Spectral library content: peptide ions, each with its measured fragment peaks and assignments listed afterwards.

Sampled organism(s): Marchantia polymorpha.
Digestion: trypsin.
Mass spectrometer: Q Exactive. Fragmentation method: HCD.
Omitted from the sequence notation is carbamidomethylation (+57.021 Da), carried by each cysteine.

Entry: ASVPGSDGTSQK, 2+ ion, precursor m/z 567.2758
Peak: 104.072, Intensity: 30
Peak: 129.103, Intensity: 7 <y(1)-H2O>
Peak: 140.182, Intensity: 3
Peak: 147.114, Intensity: 8 <y(1)>
Peak: 155.083, Intensity: 12 <internal PG>
Peak: 159.078, Intensity: 8 <b(2)>
Peak: 166.054, Intensity: 9
Peak: 202.145, Intensity: 4
Peak: 210.028, Intensity: 6
Peak: 220.156, Intensity: 77
Peak: 224.520, Intensity: 4
Peak: 237.093, Intensity: 7
Peak: 240.136, Intensity: 30 <b(3)-H2O>
Peak: 357.636, Intensity: 9
Peak: 358.983, Intensity: 4
Peak: 366.500, Intensity: 4
Peak: 410.395, Intensity: 4
Peak: 429.704, Intensity: 4 <y(9)-H2O^2>
Peak: 430.205, Intensity: 4 <y(9)-H2O^2 M+1>
Peak: 438.710, Intensity: 100 <y(9)^2>
Peak: 488.243, Intensity: 6 <y(10)^2>
Peak: 520.276, Intensity: 5 <y(5)>
Peak: 523.319, Intensity: 9
Peak: 542.760, Intensity: 4
Peak: 549.306, Intensity: 4
Peak: 722.330, Intensity: 10 <y(7)>
Peak: 779.356, Intensity: 19 <y(8)>
Peak: 876.408, Intensity: 75 <y(9)>
Peak: 878.408, Intensity: 5
P(correct): 99%

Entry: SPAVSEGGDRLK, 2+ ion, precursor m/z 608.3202
Peak: 110.072, Intensity: 8
Peak: 129.103, Intensity: 23 <y(1)-H2O>
Peak: 145.098, Intensity: 9
Peak: 147.077, Intensity: 14
Peak: 147.114, Intensity: 14 <y(1)>
Peak: 157.098, Intensity: 28 <a(2)>
Peak: 169.098, Intensity: 13 <internal PA>
Peak: 185.093, Intensity: 43 <b(2)>
Peak: 189.087, Intensity: 19 <internal SE-CO>
Peak: 215.140, Intensity: 8
Peak: 217.083, Intensity: 12 <internal SE>
Peak: 219.114, Intensity: 18
Peak: 230.115, Intensity: 8
Peak: 238.118, Intensity: 14 <b(3)-H2O>
Peak: 240.135, Intensity: 6 <internal AVS-H2O>
Peak: 243.135, Intensity: 10
Peak: 244.130, Intensity: 69
Peak: 256.130, Intensity: 100 <b(3)>
Peak: 258.146, Intensity: 12 <internal AVS>
Peak: 276.156, Intensity: 16
Peak: 327.204, Intensity: 28 <a(4)>
Peak: 332.110, Intensity: 7
Peak: 332.200, Intensity: 9
Peak: 355.199, Intensity: 27 <b(4)>
Peak: 389.150, Intensity: 6
Peak: 389.242, Intensity: 12
Peak: 401.216, Intensity: 7
Peak: 416.299, Intensity: 8 <y(3)>
Peak: 564.807, Intensity: 22 <y(11)^2>
Peak: 599.314, Intensity: 7 <precursor-H2O^2>
Peak: 644.335, Intensity: 6
Peak: 645.374, Intensity: 31 <y(6)>
Peak: 774.414, Intensity: 19 <y(7)>
Peak: 843.430, Intensity: 8 <y(8)-H2O>
Peak: 861.445, Intensity: 93 <y(8)>
Peak: 929.500, Intensity: 6
Peak: 960.513, Intensity: 24 <y(9)>
Peak: 974.444, Intensity: 16
Peak: 1031.553, Intensity: 17 <y(10)>
Peak: 1032.543, Intensity: 8
P(correct): 99%

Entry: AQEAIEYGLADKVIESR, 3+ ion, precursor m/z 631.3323
Peak: 101.071, Intensity: 13 <Q immonium>
Peak: 102.056, Intensity: 12 <E immonium>
Peak: 120.081, Intensity: 36
Peak: 129.103, Intensity: 28
Peak: 136.076, Intensity: 22 <Y immonium>
Peak: 155.082, Intensity: 17
Peak: 157.134, Intensity: 15
Peak: 166.050, Intensity: 12
Peak: 171.149, Intensity: 15
Peak: 173.129, Intensity: 17
Peak: 175.120, Intensity: 18 <y(1)>
Peak: 183.077, Intensity: 60 <b(2)-NH3>
Peak: 187.109, Intensity: 19
Peak: 195.088, Intensity: 21
Peak: 200.103, Intensity: 100 <b(2)>
Peak: 201.087, Intensity: 22 <internal EA>
Peak: 201.123, Intensity: 17
Peak: 215.139, Intensity: 22
Peak: 262.152, Intensity: 35 <y(2)>
Peak: 272.173, Intensity: 13
Peak: 296.161, Intensity: 13 <internal EAI-H2O>
Peak: 314.173, Intensity: 16 <internal EAI>
Peak: 329.146, Intensity: 17 <b(3)>
Peak: 429.271, Intensity: 12
Peak: 430.276, Intensity: 29
Peak: 471.293, Intensity: 15
Peak: 504.278, Intensity: 13 <y(4)>
Peak: 544.309, Intensity: 16 <y(10)^2>
Peak: 625.841, Intensity: 38 <y(11)^2>
Peak: 681.353, Intensity: 12 <y(12)-H2O^2>
Peak: 690.363, Intensity: 31 <y(12)^2>
Peak: 746.907, Intensity: 30 <y(13)^2>
Peak: 782.424, Intensity: 36 <y(14)^2>
Peak: 791.373, Intensity: 14
Peak: 837.936, Intensity: 14 <y(15)-H2O^2>
Peak: 846.459, Intensity: 16
Peak: 846.942, Intensity: 52 <y(15)^2>
Peak: 917.506, Intensity: 23 <y(8)>
Peak: 1087.619, Intensity: 28 <y(10)>
Peak: 1088.599, Intensity: 14
P(correct): 99%